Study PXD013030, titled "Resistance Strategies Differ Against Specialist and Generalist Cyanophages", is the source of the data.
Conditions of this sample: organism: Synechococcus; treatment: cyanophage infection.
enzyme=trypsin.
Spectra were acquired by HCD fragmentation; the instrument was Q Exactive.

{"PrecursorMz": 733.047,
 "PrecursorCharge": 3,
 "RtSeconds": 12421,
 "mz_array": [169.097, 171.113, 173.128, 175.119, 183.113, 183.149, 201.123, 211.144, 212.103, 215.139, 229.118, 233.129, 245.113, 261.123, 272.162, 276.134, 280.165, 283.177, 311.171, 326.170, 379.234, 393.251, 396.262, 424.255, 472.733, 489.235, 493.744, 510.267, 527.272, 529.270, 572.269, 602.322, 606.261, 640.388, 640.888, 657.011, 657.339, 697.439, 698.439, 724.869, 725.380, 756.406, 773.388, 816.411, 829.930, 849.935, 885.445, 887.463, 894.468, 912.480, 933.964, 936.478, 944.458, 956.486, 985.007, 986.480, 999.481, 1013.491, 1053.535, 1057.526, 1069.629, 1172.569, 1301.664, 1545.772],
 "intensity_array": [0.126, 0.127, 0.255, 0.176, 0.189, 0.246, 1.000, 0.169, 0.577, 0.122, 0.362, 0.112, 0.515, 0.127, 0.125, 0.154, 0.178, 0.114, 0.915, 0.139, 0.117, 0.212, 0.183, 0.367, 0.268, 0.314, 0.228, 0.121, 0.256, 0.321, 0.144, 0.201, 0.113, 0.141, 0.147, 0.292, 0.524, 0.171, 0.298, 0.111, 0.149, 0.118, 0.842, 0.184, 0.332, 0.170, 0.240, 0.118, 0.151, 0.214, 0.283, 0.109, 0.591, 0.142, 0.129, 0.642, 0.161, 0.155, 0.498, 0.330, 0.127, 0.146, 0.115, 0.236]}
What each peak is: y2 245.113, y5 606.261, y8 944.458, y8++ 472.733, y9++ 529.270, y10 1172.569, y12++ 724.869, y13 1545.772, y13++ 773.388, y14++ 829.930, y16++ 936.478, y17++ 985.007, y17+++ 657.011, b2 229.118, b3 326.170, b8 912.480, b8-H2O 894.468, a2 201.123, internal-VPN 311.171, internal-PNVL 424.255, internal-PYLD 489.235, y17+++ M+1 657.339
Possible sequences: {"EVPNVLPYLDLPLQHSHPE": "secure, 99%"}
PTMs: none; Elemental formula: C101H153N25O30; Monoisotopic mass: 2196.1215 Da; Intensity explained: 49%; Bond coverage: 11 of 18; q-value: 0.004; Observed mass: 2196.119 Da; Peptide ends: one end was not made by the enzyme; Order not fixed by the main ion series: E1-V2, N4-V5, P12-Q14, H15-H17, P18-E19